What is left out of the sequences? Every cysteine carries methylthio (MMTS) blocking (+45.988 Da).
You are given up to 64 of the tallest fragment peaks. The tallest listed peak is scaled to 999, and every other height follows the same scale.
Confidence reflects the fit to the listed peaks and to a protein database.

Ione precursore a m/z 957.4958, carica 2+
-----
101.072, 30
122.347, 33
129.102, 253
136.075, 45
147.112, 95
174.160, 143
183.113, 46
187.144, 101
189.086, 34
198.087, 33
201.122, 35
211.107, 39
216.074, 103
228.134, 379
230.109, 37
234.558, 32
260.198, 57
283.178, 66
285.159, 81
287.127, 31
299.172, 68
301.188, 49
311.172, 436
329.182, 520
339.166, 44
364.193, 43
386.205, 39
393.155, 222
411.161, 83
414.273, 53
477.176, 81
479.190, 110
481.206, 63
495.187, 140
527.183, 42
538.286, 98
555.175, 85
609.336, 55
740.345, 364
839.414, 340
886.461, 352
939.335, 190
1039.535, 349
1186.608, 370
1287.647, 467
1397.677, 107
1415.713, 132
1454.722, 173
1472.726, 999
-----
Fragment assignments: 147.11 y1; 260.20 y2; 538.29 y4; 740.35 y6; 839.41 y7; 1039.54 y9; 1186.61 y10; 1287.65 y11; 1415.71 y12; 1472.73 y13; 228.13 b2; 329.18 b3; 129.10 y1-H2O; 1397.68 y12-H2O; 1454.72 y13-H2O; 211.11 b2-NH3; 311.17 b3-H2O; 609.34 b6-H2O; 301.19 a3; 183.11 SI-H2O internal; 201.12 SI internal; 299.17 IGQ internal; 386.21 NTIG internal; 101.07 immonium Q; 136.08 immonium Y
Best match: LNTIGQTFSIVSN(deam)DYLK (confidence 0.98)
Mods: deamidation on N13
Formula: C86H136N20O29
Theoretical neutral mass: 1912.9782 Da
Precursor error: -0.6 ppm
Source protein: Cell wall mannoprotein PST1 (PST1, Q12355)
Measured neutral mass: 1912.977 Da

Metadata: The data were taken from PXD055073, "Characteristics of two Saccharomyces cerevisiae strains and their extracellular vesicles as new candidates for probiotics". Taxon: Saccharomyces cerevisiae. Experimental condition: material: extracellular vesicles. The proteins were cleaved with trypsin. Run on Q Exactive.